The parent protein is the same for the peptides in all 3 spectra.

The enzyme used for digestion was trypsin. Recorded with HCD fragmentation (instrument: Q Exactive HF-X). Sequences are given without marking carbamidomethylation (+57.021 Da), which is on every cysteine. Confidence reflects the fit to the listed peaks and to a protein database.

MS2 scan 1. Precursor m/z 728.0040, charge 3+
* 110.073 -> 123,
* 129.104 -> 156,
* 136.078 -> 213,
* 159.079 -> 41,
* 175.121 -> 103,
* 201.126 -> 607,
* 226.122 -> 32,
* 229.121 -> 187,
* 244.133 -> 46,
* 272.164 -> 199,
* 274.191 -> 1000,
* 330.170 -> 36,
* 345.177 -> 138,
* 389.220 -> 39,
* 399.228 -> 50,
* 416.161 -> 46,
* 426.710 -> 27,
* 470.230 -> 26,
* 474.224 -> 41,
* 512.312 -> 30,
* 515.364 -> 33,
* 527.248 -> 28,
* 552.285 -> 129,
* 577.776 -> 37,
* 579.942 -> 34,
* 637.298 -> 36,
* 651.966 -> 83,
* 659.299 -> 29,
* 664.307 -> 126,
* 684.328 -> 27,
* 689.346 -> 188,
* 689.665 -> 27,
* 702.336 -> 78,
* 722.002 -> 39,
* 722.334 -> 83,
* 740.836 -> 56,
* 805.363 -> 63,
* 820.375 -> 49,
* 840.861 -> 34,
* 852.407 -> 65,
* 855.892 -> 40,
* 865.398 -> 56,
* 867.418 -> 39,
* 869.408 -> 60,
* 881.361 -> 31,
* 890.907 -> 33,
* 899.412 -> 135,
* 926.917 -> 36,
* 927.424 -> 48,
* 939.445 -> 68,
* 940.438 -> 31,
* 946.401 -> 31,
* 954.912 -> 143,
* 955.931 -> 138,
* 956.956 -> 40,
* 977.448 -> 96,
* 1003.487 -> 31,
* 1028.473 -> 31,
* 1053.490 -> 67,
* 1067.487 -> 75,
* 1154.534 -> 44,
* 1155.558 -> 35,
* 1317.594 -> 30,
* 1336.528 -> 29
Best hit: DITDKEYYTNSYHYDVR
Estimated probability: 0.99
Could also be: none
Peaks accounted for: 175.121 [y1], 274.191 [y2], 389.220 [y3], 552.285 [y4], 689.346 [y5], 345.177 [y5(2+)], 852.407 [y6], 426.710 [y6(2+)], 939.445 [y7], 470.230 [y7(2+)], 1053.490 [y8], 527.248 [y8(2+)], 1154.534 [y9], 577.776 [y9(2+)], 1317.594 [y10], 659.299 [y10(2+)], 740.836 [y11(2+)], 805.363 [y12(2+)], 869.408 [y13(2+)], 926.917 [y14(2+)], 977.448 [y15(2+)], 651.966 [y15(3+)], 689.665 [y16(3+)], 229.121 [b2], 330.170 [b3], 702.336 [b6], 865.398 [b7], 1028.473 [b8], 954.912 [b15(2+)], 684.328 [b6-H2O], 946.401 [b15-NH3(2+)], 201.126 [a2], 722.002 [precursor-H2O(3+)], 722.334 [precursor-NH3(3+)], 244.133 [internal DK], 416.161 [internal HYD], 474.224 [internal TDKE], 110.073 [immonium H], 136.078 [immonium Y], 927.424 [y14(2+) 13C]

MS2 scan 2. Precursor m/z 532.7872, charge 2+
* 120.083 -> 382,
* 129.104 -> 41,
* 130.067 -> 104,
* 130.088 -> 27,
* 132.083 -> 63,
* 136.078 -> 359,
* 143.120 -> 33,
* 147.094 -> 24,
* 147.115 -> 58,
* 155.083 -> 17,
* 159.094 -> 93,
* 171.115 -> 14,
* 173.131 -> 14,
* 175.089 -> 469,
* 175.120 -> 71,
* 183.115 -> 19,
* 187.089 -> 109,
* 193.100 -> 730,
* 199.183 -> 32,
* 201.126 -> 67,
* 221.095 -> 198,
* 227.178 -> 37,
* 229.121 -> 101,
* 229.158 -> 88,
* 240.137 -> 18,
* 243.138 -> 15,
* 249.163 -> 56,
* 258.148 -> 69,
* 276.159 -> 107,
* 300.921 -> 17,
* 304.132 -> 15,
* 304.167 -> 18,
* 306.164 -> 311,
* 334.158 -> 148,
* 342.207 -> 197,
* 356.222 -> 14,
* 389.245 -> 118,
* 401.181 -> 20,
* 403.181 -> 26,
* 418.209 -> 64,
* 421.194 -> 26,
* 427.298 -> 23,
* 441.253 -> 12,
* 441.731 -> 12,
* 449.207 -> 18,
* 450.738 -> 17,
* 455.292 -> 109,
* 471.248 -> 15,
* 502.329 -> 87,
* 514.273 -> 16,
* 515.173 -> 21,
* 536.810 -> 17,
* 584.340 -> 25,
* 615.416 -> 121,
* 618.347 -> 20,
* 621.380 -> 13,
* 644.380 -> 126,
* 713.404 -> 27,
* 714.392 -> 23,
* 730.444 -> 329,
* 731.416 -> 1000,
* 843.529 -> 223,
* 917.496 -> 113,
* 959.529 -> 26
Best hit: FWSLLNER
Estimated probability: 0.99
Could also be: none
Peaks accounted for: 175.120 [y1], 304.167 [y2], 418.209 [y3], 644.380 [y5], 731.416 [y6], 917.496 [y7], 334.158 [b2], 421.194 [b3], 401.181 [y3-NH3], 514.273 [y4-NH3], 713.404 [y6-H2O], 714.392 [y6-NH3], 450.738 [y7-NH3(2+)], 403.181 [b3-H2O], 306.164 [a2], 120.083 [immonium F], 159.094 [immonium W]
Looks chimeric with: GYIDILIEK, charge 2, m/z 532.31; its peaks: 147.115 [y1], 221.095 [b2], 276.159 [y2], 389.245 [y3], 449.207 [b4], 502.329 [y4], 615.416 [y5], 730.444 [y6], 843.529 [y7]

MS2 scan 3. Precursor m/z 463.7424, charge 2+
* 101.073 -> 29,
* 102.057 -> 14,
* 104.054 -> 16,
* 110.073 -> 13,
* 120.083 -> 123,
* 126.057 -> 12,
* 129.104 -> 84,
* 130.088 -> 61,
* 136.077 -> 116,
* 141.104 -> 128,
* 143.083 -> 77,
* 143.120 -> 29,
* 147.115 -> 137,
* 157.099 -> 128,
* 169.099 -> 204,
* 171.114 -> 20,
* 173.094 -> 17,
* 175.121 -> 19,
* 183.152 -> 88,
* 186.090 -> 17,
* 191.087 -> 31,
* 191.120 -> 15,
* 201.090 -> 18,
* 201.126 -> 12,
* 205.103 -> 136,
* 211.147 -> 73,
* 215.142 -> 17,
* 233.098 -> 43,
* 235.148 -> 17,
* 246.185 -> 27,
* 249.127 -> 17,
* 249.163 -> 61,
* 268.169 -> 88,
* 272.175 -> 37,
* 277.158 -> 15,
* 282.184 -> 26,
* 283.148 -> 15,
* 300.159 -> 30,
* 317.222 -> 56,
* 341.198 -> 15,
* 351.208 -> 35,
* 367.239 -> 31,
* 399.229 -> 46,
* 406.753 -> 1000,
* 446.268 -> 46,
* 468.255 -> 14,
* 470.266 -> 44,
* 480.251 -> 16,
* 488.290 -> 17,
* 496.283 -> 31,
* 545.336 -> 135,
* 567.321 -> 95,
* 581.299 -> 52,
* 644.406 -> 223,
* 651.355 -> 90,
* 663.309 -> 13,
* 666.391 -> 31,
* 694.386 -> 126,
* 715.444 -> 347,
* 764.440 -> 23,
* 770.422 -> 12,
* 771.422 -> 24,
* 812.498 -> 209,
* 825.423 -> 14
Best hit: TMLTEGFK
Estimated probability: 0.99
Could also be: none
Peaks accounted for: 147.115 [y1], 351.208 [y3], 480.251 [y4], 581.299 [y5], 694.386 [y6], 825.423 [y7], 233.098 [b2], 129.104 [y1-H2O], 130.088 [y1-NH3], 277.158 [y2-NH3], 205.103 [a2], 102.057 [immonium E], 104.054 [immonium M], 120.083 [immonium F]
Looks chimeric with: IPAVVEAVK, charge 2, m/z 463.30; its peaks: 211.147 [b2], 246.185 [y2], 282.184 [b3], 317.222 [y3], 446.268 [y4], 545.336 [y5], 644.406 [y6], 715.444 [y7], 812.498 [y8]

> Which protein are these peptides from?
Anaerobic ribonucleoside-triphosphate reductase (nrdD, A0AAW9K2U6, Carnobacterium maltaromaticum).

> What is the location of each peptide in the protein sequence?
TMLTEGFK (204-211), FWSLLNER (451-458), DITDKEYYTNSYHYDVR (589-605).

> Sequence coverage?
The covered part amounts to 33 of 730 residues (5%).